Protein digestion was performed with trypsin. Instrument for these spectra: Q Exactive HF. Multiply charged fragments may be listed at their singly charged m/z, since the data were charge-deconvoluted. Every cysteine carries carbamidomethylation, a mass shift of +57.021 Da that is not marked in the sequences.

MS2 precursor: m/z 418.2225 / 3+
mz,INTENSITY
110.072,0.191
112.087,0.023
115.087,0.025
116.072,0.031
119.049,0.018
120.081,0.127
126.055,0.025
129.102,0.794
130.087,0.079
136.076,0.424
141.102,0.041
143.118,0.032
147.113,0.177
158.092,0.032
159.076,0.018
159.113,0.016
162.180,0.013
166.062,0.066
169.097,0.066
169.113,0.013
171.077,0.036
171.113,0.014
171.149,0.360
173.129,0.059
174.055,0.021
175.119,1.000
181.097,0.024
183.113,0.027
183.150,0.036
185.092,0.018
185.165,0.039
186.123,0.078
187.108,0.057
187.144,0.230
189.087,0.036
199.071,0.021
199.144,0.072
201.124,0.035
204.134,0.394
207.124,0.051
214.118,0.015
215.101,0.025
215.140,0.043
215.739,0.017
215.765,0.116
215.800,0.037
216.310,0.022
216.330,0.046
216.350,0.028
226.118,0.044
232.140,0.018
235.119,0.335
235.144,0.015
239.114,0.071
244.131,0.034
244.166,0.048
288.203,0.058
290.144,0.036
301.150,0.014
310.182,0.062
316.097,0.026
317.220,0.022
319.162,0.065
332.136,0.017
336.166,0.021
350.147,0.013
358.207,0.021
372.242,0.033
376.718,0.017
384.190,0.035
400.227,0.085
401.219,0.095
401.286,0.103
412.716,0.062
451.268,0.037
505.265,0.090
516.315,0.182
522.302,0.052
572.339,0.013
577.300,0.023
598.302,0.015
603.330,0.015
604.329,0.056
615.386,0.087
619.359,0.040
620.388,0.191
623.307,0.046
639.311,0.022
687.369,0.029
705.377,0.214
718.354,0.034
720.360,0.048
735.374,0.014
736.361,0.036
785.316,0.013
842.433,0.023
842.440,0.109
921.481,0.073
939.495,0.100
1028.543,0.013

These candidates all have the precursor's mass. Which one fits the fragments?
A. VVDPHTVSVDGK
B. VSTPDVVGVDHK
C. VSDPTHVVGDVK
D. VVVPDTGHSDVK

A

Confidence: 99%
Interpreted peaks:
110.072	immonium H
129.102	y1-H2O+
130.087	y1-NH3+
147.113	y1+
171.149	a2+
186.123	y2-H2O+
187.108	y2-NH3+
199.144	b2+
204.134	y2+
244.131	y5-H2O++
301.150	y3-H2O+
319.162	y3+
336.166	int PHT
350.147	int DPH
412.716	y8-H2O++
505.265	y5+
577.300	y11++
604.329	y6+
687.369	y7-H2O+
705.377	y7+
842.440	y8+
921.481	y9-H2O+
939.495	y9+